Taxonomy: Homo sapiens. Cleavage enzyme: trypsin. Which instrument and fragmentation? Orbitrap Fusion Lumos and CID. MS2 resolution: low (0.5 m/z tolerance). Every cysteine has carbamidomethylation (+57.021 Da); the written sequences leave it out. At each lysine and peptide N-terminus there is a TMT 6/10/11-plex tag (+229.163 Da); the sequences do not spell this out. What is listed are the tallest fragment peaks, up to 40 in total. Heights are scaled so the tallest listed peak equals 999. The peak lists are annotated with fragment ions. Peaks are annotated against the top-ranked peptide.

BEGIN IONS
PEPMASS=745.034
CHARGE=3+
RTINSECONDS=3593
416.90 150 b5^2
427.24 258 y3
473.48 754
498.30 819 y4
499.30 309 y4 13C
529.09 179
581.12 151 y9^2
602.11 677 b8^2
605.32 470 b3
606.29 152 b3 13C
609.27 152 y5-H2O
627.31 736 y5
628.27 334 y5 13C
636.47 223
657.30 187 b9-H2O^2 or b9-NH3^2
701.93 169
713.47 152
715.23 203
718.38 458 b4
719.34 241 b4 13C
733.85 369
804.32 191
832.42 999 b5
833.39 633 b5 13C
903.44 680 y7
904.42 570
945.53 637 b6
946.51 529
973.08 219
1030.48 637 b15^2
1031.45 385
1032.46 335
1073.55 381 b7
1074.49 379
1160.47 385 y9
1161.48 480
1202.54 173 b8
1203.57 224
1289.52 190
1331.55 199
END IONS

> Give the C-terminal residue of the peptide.
It is arginine (R).

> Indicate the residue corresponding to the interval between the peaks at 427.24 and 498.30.
Subtraction gives 71.06, which matches the residue mass of alanine (A) (71.04).

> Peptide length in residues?
16 amino acid residues.

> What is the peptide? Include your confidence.
QSCLNLQEQYLEAHDR
Reliability: 0.99
Lower-ranked matches: nothing close

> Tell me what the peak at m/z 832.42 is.
Identity of m/z 832.42: b5 - the first 5 residues (QSCLN), charge 1+.

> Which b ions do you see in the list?
b3, b4, b5, b6, b7, b8 and b15.

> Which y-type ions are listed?
y3, y4, y5, y7 and y9.